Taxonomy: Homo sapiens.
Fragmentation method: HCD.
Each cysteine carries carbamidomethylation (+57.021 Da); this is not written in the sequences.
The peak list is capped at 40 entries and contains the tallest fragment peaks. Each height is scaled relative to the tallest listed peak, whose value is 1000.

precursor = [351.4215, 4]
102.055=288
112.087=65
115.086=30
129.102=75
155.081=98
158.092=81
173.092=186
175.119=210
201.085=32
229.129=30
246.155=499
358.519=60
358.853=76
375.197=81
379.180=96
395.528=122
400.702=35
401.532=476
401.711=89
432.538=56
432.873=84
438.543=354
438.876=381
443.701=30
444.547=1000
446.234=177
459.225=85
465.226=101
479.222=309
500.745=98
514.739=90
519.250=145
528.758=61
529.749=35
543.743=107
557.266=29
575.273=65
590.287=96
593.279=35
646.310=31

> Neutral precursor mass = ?
Neutral mass = 4 × (m/z − 1.00728) = 1401.657 Da.

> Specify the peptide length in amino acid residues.
12 residues in total.

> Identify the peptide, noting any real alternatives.
AEERDRAEAEAR
Probability correct: 0.99

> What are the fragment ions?
102.055 E immonium; 112.087 R-NH3 immonium; 158.092 y1-NH3+; 173.092 a2+; 175.119 y1+; 201.085 b2+; 229.129 y2-NH3+; 246.155 y2+; 358.519 y9+++; 358.853 y9+++ M+1; 375.197 y3+; 379.180 b6++; 401.532 y10+++; 401.711 y7++; 444.547 y11+++; 446.234 y4+; 459.225 y8++; 479.222 b8++; 514.739 b9++; 528.758 y9-NH3++; 557.266 y5-H2O+; 575.273 y5+; 593.279 y10-NH3++; 646.310 y6+

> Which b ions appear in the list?
b2, b6, b8 and b9.

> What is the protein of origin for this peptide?
Myosin-10 (MYH10, P35580), residues 1468 to 1479; the same sequence is also encoded elsewhere (other genes: 1).